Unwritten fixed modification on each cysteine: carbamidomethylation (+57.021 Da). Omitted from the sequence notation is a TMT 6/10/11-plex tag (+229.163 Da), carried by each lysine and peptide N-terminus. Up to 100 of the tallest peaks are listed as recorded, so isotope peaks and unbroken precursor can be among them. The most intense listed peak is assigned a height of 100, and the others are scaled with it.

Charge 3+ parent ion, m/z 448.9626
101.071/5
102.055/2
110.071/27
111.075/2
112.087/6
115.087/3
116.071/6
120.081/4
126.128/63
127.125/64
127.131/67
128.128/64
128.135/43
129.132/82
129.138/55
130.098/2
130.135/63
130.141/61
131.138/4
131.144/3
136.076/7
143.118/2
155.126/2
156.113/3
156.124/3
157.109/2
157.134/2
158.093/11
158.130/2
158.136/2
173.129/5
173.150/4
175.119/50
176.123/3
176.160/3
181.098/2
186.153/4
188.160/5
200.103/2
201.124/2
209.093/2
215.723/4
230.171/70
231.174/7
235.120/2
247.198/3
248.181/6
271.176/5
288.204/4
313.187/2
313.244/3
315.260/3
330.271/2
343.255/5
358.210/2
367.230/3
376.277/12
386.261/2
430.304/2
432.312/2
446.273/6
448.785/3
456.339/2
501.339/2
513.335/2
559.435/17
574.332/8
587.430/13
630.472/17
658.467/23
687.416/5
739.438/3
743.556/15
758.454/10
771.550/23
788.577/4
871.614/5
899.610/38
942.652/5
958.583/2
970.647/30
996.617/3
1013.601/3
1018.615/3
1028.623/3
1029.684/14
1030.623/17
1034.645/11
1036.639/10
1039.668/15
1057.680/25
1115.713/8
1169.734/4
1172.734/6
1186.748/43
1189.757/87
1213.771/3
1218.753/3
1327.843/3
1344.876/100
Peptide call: KAIQASIR, probability 99%
Modified residues: only the fixed ones
Molecular formula: C54[13C]8H111N15[15N]2O15
Explained intensity: 75%
Bonds covered: 7 of 7
Species: Homo sapiens
Measured neutral mass: 1343.866 Da
Annotated peaks:
175.119 → y1
288.204 → y2
446.273 → y4
574.332 → y5
687.416 → y6
758.454 → y7
587.430 → b1
658.467 → b2
771.550 → b3
899.610 → b4
970.647 → b5
1057.680 → b6
157.109 → y1-18
158.093 → y1-17
271.176 → y2-17
358.210 → y3-17
1039.668 → b6-18
559.435 → a1
630.472 → a2
743.556 → a3
871.614 → a4
942.652 → a5
1029.684 → a6
1344.876 → p
313.187 → AIQ internal
101.071 → imm. Q
112.087 → imm. R-17
230.171 → cleaved tag
126.128 → reporter
127.125 → reporter
127.131 → reporter
128.128 → reporter
128.135 → reporter
129.132 → reporter
129.138 → reporter
130.135 → reporter
130.141 → reporter
131.138 → reporter
131.144 → reporter
176.123 → y1 M+1
231.174 → cleaved tag M+1

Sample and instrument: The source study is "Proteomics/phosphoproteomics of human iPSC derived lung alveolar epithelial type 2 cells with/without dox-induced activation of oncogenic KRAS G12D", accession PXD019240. Organism of origin: Homo sapiens. Experimental condition: strain: iPSC line with NKX2-1 GFP and SFTPC tdTomato reporters; material: iPSC-derived alveolar epithelial type 2 cells; genotype: doxycycline-inducible KRAS G12D in AAVS1; extract: whole proteome; tmt mix: doxycycline vs vehicle. The protease used was trypsin. Mass spectrometer used: Q Exactive HF-X. These are deconvoluted peaks, so an ion of higher charge, the precursor included, can appear at its 1+ m/z.